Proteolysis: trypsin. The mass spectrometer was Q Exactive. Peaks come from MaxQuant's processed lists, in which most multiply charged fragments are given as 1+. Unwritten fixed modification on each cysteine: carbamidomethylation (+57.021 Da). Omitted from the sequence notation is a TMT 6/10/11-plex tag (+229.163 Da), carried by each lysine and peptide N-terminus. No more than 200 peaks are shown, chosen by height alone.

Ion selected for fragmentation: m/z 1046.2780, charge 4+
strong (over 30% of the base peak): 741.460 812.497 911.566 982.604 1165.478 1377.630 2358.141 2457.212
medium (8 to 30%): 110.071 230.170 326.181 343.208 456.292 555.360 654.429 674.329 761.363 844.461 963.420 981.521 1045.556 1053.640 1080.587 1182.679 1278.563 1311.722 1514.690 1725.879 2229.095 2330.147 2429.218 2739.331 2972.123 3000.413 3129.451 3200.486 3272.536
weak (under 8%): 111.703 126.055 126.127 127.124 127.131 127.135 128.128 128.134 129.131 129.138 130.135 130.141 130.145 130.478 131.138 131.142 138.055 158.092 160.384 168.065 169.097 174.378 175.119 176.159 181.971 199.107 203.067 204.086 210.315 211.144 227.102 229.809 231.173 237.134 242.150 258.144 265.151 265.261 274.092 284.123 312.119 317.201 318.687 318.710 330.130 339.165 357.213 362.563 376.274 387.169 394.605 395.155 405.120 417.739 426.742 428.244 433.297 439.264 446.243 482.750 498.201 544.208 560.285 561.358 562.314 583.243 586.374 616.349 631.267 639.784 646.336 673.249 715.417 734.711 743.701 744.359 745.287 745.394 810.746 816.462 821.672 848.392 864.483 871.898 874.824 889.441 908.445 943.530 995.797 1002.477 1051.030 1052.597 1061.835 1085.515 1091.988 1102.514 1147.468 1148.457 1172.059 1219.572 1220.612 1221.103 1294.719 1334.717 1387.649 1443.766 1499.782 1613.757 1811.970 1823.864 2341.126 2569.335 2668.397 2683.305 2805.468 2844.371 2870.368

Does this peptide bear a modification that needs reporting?
Yes. Reportable: deamidation on N7.

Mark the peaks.
175.12 y1+ | 343.21 y3+ | 456.29 y4+ | 555.36 y5+ | 654.43 y6+ | 741.46 y7+ | 812.50 y8+ | 911.57 y9+ | 982.60 y10+ | 1053.64 y11+ | 1182.68 y12+ | 1311.72 y13+ | 1499.78 y15+ | 1725.88 y17+ | 2569.34 y22+ | 2668.40 y23+ | 2805.47 y24+ | 317.20 b1+ | 446.24 b2+ | 560.29 b3+ | 674.33 b4+ | 761.36 b5+ | 848.39 b6+ | 963.42 b7+ | 1165.48 b9+ | 1278.56 b10+ | 1377.63 b11+ | 1514.69 b12+ | 1613.76 b13+ | 871.90 b14++ | 2229.10 b16+ | 743.70 b16+++ | 2358.14 b17+ | 2457.21 b18+ | 2683.31 b20+ | 3000.41 b23+ | 3129.45 b24+ | 3200.49 b25+ | 158.09 y1-NH3+ | 326.18 y3-NH3+ | 439.26 y4-NH3+ | 1443.77 y25-H2O++ | 1147.47 b9-H2O+ | 1148.46 b9-NH3+ | 2341.13 b17-NH3+ | 646.34 a4+ | 2330.15 a17+ | 2429.22 a18+ | 169.10 int(PA) | 199.11 int(PE-CO) | 203.07 int(SN[+0.9840]) | 211.14 int(LP) | 227.10 int(PE) | 237.13 int(VH) | 242.15 int(AAV) | 258.14 int(VAS) | 284.12 int(PEG) | 312.12 int(EEA-H2O) | 330.13 int(EEA) | 357.21 int(VASV) | 544.21 int(PEGME) | 586.37 int(VEK) | 616.35 int(EKE) | 673.25 int(PEGMEE) | 715.42 int(VEKE) | 745.39 int(EKEE) | 110.07 Imm-H | 230.17 cleaved tag | 126.13 tag reporter | 127.12 tag reporter | 127.13 tag reporter | 127.14 tag reporter | 128.13 tag reporter | 128.13 tag reporter | 129.13 tag reporter | 129.14 tag reporter | 130.14 tag reporter | 130.14 tag reporter | 130.15 tag reporter | 131.14 tag reporter | 131.14 tag reporter | 231.17 cleaved tag iso1

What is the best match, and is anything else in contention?
SENNSSN[+0.9840]SDIVHVEKEEVPEGMEEAAVASVVLPAR
Conf.: high, 99%

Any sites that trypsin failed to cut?
Yes: after K15 (1 in all).

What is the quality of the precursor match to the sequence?
Calculated m/z: 1046.2783; error: -0.3 ppm.

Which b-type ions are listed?
b1, b2, b3, b4, b5, b6, b7, b9, b10, b11, b12, b13, b14, b16, b17, b18, b20, b23, b24 and b25.

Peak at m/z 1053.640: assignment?
The peak at m/z 1053.640 comes from y11+, that is, the last 11 residues (AAVASVVLPAR), charge 1+.